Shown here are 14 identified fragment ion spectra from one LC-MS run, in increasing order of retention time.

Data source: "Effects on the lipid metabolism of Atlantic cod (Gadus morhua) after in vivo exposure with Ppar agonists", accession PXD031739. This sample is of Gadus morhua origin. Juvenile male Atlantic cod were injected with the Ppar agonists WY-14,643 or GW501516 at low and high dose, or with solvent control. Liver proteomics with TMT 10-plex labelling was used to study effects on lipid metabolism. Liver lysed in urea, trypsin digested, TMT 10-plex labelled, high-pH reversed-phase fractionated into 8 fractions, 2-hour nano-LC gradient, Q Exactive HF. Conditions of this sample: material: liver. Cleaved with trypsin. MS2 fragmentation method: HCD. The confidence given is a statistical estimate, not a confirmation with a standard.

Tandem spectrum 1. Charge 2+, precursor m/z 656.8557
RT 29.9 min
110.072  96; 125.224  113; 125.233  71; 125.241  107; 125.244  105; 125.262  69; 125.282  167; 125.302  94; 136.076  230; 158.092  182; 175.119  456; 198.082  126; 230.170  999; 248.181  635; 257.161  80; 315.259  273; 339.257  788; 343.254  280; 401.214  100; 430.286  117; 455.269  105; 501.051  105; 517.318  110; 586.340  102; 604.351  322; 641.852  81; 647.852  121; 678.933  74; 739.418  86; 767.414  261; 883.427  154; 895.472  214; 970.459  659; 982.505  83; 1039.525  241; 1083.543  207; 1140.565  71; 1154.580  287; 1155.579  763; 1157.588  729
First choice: (tmt)-ISSSYQSGVR
Assignment confidence: confident, 99%
Mods: a TMT 6/10/11-plex tag on the N-terminus
Precursor mass error: -1.3 ppm
Protein: Keratin 18a, tandem duplicate 1 (LOC115539991, A0A8C4YVX1)
Precursor neutral mass: 1311.697 Da
Fragment annotation: immonium Y = 136.076 | y1-NH3 = 158.092 | y1 = 175.119 | intact tag = 230.170 | y2-NH3 = 257.161 | a1 = 315.259 | b1 = 343.254 | y4-NH3 = 401.214 | b2 = 430.286 | b3 = 517.318 | b4-H2O = 586.340 | b4 = 604.351 | p-H2O++ = 647.852 | a5 = 739.418 | b5 = 767.414 | y8 = 883.427 | b6 = 895.472 | y9 = 970.459 | b7 = 982.505 | b8 = 1039.525

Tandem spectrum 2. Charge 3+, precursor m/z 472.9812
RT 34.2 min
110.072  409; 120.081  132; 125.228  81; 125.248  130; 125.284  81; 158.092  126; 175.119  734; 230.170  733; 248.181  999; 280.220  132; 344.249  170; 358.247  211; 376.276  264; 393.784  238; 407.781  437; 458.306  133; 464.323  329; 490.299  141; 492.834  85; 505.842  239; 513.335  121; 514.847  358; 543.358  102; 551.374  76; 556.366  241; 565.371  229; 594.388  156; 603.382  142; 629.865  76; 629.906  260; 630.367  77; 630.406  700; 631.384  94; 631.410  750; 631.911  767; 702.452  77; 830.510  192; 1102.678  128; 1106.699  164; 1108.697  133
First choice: (tmt)-K(tmt)GAVITTIR
Assignment confidence: confident, 99%
Mods: a TMT 6/10/11-plex tag on the N-terminus and a TMT 6/10/11-plex tag on K1
Precursor mass error: -0.9 ppm
Precursor neutral mass: 1415.922 Da
Fragment annotation: y1-NH3 = 158.092 | y1 = 175.119 | intact tag = 230.170 | b3++ = 358.247 | b4++ = 407.781 | b5++ = 464.323 | y4 = 490.299 | b6-H2O++ = 505.842 | b6++ = 514.847 | b7-H2O++ = 556.366 | b7++ = 565.371 | y5 = 603.382 | y6 = 702.452 | y8 = 830.510

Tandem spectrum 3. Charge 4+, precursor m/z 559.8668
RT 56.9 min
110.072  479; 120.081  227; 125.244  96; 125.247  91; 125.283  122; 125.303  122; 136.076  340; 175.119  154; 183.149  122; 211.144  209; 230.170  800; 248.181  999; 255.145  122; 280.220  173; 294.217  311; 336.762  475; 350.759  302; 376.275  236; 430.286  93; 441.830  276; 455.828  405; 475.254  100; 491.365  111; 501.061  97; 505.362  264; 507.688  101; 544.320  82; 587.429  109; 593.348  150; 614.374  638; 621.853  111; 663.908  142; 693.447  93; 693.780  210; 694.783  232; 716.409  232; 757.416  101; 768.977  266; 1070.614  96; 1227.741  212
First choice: (tmt)-K(tmt)IPLVPGK(tmt)PVTFPR
Assignment confidence: probable, 90%
Mods: a TMT 6/10/11-plex tag on the N-terminus, a TMT 6/10/11-plex tag on K1 and a TMT 6/10/11-plex tag on K8
Precursor mass error: -2.6 ppm
Precursor neutral mass: 2235.438 Da
Fragment annotation: immonium F = 120.081 | y1 = 175.119 | intact tag = 230.170 | y2-NH3 = 255.145 | b1++ = 294.217 | b2++ = 350.759 | b4++ = 455.828 | b5++ = 505.362 | b8+++ = 507.688 | b1 = 587.429 | y9++ = 614.374 | y10++ = 663.908 | y6 = 716.409 | y12++ = 768.977 | y9 = 1227.741

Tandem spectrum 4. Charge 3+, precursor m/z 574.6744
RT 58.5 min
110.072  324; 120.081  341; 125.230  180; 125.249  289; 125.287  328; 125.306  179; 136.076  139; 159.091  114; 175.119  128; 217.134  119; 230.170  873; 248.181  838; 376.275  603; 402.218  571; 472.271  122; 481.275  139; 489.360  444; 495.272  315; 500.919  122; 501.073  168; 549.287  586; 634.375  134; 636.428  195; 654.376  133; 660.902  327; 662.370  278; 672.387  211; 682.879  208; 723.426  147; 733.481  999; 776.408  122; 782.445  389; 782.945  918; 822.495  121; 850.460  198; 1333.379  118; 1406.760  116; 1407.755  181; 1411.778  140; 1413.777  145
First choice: (tmt)-GDFINGRPFLK(tmt)
Assignment confidence: confident, 99%
Mods: a TMT 6/10/11-plex tag on the N-terminus and a TMT 6/10/11-plex tag on K11
Precursor mass error: -1.0 ppm
Protein: Fibrillin 1 (FBN1, A0A8C5B6V1)
Precursor neutral mass: 1721.001 Da
Fragment annotation: immonium F = 120.081 | intact tag = 230.170 | y1 = 376.275 | b2 = 402.218 | y2 = 489.360 | b7++ = 495.272 | b3 = 549.287 | a4 = 634.375 | y3 = 636.428 | y9++ = 660.902 | b4 = 662.370 | y4 = 733.481 | b5 = 776.408

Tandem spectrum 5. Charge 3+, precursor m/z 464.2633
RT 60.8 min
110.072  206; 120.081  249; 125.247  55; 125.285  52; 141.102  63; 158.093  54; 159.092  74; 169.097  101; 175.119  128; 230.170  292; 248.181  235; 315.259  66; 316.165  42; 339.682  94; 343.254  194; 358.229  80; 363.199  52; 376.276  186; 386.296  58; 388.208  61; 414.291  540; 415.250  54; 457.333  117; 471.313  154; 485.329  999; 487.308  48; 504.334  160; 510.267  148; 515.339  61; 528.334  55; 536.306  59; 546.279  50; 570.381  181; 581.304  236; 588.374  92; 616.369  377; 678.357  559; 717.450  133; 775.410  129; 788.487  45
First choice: (tmt)-LAAMPPAFSTR
Assignment confidence: confident, 99%
Mods: a TMT 6/10/11-plex tag on the N-terminus
Precursor mass error: +2.8 ppm
Precursor neutral mass: 1389.768 Da
Fragment annotation: immonium F = 120.081 | internal PA-CO = 141.102 | y1-NH3 = 158.093 | internal PA = 169.097 | y1 = 175.119 | intact tag = 230.170 | a1 = 315.259 | internal PAF = 316.165 | y6++ = 339.682 | b1 = 343.254 | y3 = 363.199 | a2 = 386.296 | y7++ = 388.208 | b2 = 414.291 | a3 = 457.333 | b3 = 485.329 | y4 = 510.267 | y5 = 581.304 | a4 = 588.374 | b4 = 616.369 | y6 = 678.357 | y7 = 775.410

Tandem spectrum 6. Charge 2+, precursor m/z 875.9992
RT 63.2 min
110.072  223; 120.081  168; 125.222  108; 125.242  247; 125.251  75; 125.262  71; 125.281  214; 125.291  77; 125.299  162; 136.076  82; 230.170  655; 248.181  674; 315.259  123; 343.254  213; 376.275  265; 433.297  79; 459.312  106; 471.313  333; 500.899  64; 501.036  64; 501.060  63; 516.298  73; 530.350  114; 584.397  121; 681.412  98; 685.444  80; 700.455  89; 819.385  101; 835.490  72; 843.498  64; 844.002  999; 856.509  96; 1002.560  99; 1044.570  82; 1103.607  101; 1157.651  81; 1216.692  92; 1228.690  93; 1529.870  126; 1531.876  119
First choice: (tmt)-LQITGNMGLAM(ox)K(tmt)
Assignment confidence: confident, 99%
Mods: a TMT 6/10/11-plex tag on the N-terminus, oxidation on M11 and a TMT 6/10/11-plex tag on K12
Precursor mass error: -2.8 ppm
Protein: Sterol carrier protein 2 (scp2a, A0A8C5AW63)
Precursor neutral mass: 1749.984 Da
Fragment annotation: intact tag = 230.170 | a1 = 315.259 | b1 = 343.254 | y1 = 376.275 | y2-CH4SO = 459.312 | b2 = 471.313 | y3-CH4SO = 530.350 | b3 = 584.397 | b4 = 685.444 | y5-CH4SO = 700.455 | p-CH4SO++ = 844.002 | b6 = 856.509 | y8-CH4SO = 1002.560 | b8 = 1044.570 | y9-CH4SO = 1103.607 | b9 = 1157.651 | y10-CH4SO = 1216.692 | b10 = 1228.690

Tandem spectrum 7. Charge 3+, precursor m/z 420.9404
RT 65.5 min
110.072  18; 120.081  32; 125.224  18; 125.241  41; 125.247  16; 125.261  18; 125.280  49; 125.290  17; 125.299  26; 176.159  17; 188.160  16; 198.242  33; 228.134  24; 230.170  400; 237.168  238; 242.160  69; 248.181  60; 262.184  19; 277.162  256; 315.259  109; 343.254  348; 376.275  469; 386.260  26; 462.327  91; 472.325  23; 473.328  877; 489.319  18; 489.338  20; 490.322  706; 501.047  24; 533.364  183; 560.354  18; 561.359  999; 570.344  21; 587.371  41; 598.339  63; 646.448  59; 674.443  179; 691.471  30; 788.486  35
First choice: (tmt)-LFALNPK(tmt)
Assignment confidence: confident, 99%
Mods: a TMT 6/10/11-plex tag on the N-terminus and a TMT 6/10/11-plex tag on K7
Precursor mass error: -1.1 ppm
Protein: Scavenger receptor class B, member 2a (scarb2a, A0A8C5A0T8)
Precursor neutral mass: 1259.799 Da
Fragment annotation: immonium F = 120.081 | internal LN = 228.134 | intact tag = 230.170 | y2++ = 237.168 | a1 = 315.259 | b1 = 343.254 | y1 = 376.275 | a2 = 462.327 | y2 = 473.328 | b2 = 490.322 | a3 = 533.364 | b3 = 561.359 | y3-NH3 = 570.344 | y3 = 587.371 | a4 = 646.448 | b4 = 674.443 | b5 = 788.486

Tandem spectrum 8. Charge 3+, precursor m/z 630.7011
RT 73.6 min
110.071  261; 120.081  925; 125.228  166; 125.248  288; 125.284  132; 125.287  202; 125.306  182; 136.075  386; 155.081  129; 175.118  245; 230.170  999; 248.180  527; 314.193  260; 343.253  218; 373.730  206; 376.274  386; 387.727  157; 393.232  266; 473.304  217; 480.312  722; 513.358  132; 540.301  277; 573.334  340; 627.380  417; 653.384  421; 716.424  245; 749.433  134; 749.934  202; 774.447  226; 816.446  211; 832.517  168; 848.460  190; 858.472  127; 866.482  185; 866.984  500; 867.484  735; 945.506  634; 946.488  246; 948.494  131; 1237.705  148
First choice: (tmt)-YFLYEIVSNK(tmt)R
Assignment confidence: confident, 99%
Mods: a TMT 6/10/11-plex tag on the N-terminus and a TMT 6/10/11-plex tag on K10
Precursor mass error: -0.1 ppm
Precursor neutral mass: 1889.081 Da
Fragment annotation: immonium F = 120.081 | immonium Y = 136.075 | y1 = 175.118 | intact tag = 230.170 | b1 = 393.232 | y6++ = 473.304 | b2 = 540.301 | b3 = 653.384 | y4-NH3 = 716.424 | y10++ = 749.433 | y10++ isotope = 749.934 | b4 = 816.446 | y5 = 832.517 | y8 = 1237.705

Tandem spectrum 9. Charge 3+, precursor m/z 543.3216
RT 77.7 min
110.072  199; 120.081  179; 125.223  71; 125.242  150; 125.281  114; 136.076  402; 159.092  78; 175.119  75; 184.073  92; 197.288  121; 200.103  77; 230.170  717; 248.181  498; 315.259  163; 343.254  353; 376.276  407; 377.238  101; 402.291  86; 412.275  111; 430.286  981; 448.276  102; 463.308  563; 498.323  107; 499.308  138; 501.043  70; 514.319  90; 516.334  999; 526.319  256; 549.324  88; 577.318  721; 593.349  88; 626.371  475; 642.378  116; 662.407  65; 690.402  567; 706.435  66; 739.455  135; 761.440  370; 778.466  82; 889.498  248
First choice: (tmt)-FAELAQLYSK(tmt)
Assignment confidence: confident, 99%
Mods: a TMT 6/10/11-plex tag on the N-terminus and a TMT 6/10/11-plex tag on K10
Precursor mass error: +2.6 ppm
Protein: omega-amidase (NIT2, A0A8C4Z295)
Precursor neutral mass: 1626.943 Da
Fragment annotation: immonium F = 120.081 | immonium Y = 136.076 | internal AQ = 200.103 | intact tag = 230.170 | y1 = 376.276 | b1 = 377.238 | b2 = 448.276 | y2 = 463.308 | y7++ = 526.319 | a3 = 549.324 | b3 = 577.318 | y3 = 626.371 | a4 = 662.407 | b4 = 690.402 | y4 = 739.455 | b5 = 761.440 | b6 = 889.498

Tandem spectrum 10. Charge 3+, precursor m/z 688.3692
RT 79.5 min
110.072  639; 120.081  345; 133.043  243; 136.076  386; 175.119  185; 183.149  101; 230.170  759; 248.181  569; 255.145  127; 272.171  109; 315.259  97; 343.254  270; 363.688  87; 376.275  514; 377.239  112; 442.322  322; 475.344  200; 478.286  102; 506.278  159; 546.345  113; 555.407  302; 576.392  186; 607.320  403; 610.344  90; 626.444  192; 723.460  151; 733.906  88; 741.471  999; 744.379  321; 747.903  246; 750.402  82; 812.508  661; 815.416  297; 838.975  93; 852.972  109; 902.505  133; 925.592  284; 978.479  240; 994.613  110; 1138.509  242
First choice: (tmt)-LVLADALC(cam)YAHTFSPR
Assignment confidence: confident, 99%
Mods: a TMT 6/10/11-plex tag on the N-terminus and carbamidomethylation on C8
Precursor mass error: -0.7 ppm
Protein: Cytosol aminopeptidase (LAP3, A0A8C5CAN1)
Precursor neutral mass: 2062.086 Da
Fragment annotation: immonium H = 110.072 | immonium F = 120.081 | immonium C(cam) = 133.043 | immonium Y = 136.076 | y1 = 175.119 | intact tag = 230.170 | y2-NH3 = 255.145 | y2 = 272.171 | a1 = 315.259 | b1 = 343.254 | y6-H2O++ = 363.688 | b2 = 442.322 | b3 = 555.407 | y5 = 607.320 | b4 = 626.444 | b5-H2O = 723.460 | b5 = 741.471 | y6 = 744.379 | b6 = 812.508 | y7 = 815.416 | b7 = 925.592 | y8 = 978.479 | y9 = 1138.509

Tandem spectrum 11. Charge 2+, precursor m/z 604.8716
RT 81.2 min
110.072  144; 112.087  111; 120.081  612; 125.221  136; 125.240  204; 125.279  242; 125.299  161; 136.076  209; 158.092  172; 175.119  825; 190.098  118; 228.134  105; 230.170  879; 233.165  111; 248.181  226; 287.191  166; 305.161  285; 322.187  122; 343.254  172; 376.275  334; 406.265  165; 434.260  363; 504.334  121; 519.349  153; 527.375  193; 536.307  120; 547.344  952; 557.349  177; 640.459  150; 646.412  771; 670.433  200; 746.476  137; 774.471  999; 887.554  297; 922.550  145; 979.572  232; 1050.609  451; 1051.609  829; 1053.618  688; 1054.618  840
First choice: (tmt)-GFLVQLFR
Assignment confidence: confident, 99%
Mods: a TMT 6/10/11-plex tag on the N-terminus
Precursor mass error: +0.5 ppm
Protein: NADH dehydrogenase [ubiquinone] 1 alpha subcomplex subunit 12 (ndufa12, A0A8C5CWH7)
Precursor neutral mass: 1207.729 Da
Fragment annotation: immonium R-NH3 = 112.087 | immonium F = 120.081 | y1-NH3 = 158.092 | y1 = 175.119 | internal VQ = 228.134 | intact tag = 230.170 | b1 = 287.191 | y2-NH3 = 305.161 | y2 = 322.187 | a2 = 406.265 | b2 = 434.260 | a3 = 519.349 | b3 = 547.344 | b4 = 646.412 | a5 = 746.476 | b5 = 774.471 | b6 = 887.554 | y7 = 922.550

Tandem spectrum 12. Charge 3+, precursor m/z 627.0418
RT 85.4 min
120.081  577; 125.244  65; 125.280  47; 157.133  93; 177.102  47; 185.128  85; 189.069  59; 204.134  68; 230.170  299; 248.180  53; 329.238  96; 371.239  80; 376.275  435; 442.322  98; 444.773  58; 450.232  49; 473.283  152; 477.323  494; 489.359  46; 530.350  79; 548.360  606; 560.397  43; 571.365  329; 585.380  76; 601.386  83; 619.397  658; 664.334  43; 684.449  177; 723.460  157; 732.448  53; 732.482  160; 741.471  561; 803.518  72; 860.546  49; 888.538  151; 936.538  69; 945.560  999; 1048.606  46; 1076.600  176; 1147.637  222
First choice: (tmt)-VLEIGFGMAIAATK(tmt)
Assignment confidence: confident, 99%
Mods: a TMT 6/10/11-plex tag on the N-terminus and a TMT 6/10/11-plex tag on K14
Precursor mass error: -1.0 ppm
Protein: Guanidinoacetate N-methyltransferase (gamt, A0A8C4YWI7)
Precursor neutral mass: 1878.104 Da
Fragment annotation: immonium F = 120.081 | internal AI-CO = 157.133 | internal AI = 185.128 | internal GM = 189.069 | intact tag = 230.170 | b1 = 329.238 | y1 = 376.275 | b2 = 442.322 | y2 = 477.323 | y3-H2O = 530.350 | y3 = 548.360 | b3 = 571.365 | y4-H2O = 601.386 | y4 = 619.397 | b4 = 684.449 | b5-H2O = 723.460 | y5 = 732.482 | b5 = 741.471 | y6 = 803.518 | a6 = 860.546 | b6 = 888.538 | b7 = 945.560 | a8 = 1048.606 | b8 = 1076.600 | b9 = 1147.637

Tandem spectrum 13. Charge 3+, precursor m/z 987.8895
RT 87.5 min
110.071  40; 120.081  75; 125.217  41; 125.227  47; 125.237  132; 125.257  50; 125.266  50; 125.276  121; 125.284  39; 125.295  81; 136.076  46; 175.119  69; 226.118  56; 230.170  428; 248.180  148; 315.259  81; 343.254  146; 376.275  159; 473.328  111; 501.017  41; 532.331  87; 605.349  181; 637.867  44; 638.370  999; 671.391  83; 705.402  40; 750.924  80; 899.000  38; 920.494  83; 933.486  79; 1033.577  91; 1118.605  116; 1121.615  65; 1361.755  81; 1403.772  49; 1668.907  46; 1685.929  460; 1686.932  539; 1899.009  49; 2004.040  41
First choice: (tmt)-IFDTK(tmt)PDPQVNTLLSQLAAQFR as its M+1 isotope
Assignment confidence: probable, 90%
Mods: a TMT 6/10/11-plex tag on the N-terminus and a TMT 6/10/11-plex tag on K5
Precursor neutral mass: 2960.647 Da (M+1 peak)
Fragment annotation: immonium F = 120.081 | y1 = 175.119 | internal PQ = 226.118 | intact tag = 230.170 | a1 = 315.259 | b1 = 343.254 | b5++ = 532.331 | b3 = 605.349 | b7++ = 638.370 | internal DTK(tmt)P = 671.391 | y6 = 705.402 | b9++ = 750.924 | b12-H2O++ = 899.000 | y8 = 920.494 | y9 = 1033.577 | y12 = 1361.755 | y15-NH3 = 1668.907 | y15 = 1685.929 | y15 isotope = 1686.932

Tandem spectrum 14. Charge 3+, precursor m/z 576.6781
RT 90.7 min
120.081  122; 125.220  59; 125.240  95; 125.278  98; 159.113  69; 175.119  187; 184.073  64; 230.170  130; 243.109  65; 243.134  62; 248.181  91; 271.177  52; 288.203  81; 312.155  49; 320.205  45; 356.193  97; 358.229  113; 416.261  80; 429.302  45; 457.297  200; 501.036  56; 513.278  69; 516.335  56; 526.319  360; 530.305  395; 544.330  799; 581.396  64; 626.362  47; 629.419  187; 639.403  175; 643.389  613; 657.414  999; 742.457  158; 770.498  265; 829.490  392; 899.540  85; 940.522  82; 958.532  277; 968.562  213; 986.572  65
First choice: (tmt)-GAVSLLESVLNQIR
Assignment confidence: confident, 99%
Mods: a TMT 6/10/11-plex tag on the N-terminus
Precursor mass error: -1.1 ppm
Protein: Gasdermin Eb (gsdmeb, A0A8C4Z841)
Precursor neutral mass: 1727.012 Da
Fragment annotation: y1 = 175.119 | intact tag = 230.170 | internal NQ = 243.109 | internal LE = 243.134 | y2-NH3 = 271.177 | y2 = 288.203 | internal LNQ = 356.193 | b2 = 358.229 | y3 = 416.261 | a3 = 429.302 | b3 = 457.297 | y4-NH3 = 513.278 | a4 = 516.335 | b4-H2O = 526.319 | y4 = 530.305 | b4 = 544.330 | y5-NH3 = 626.362 | a5 = 629.419 | b5-H2O = 639.403 | y5 = 643.389 | b5 = 657.414 | y6 = 742.457 | b6 = 770.498 | y7 = 829.490 | b7 = 899.540 | y8-H2O = 940.522 | y8 = 958.532 | b8-H2O = 968.562 | b8 = 986.572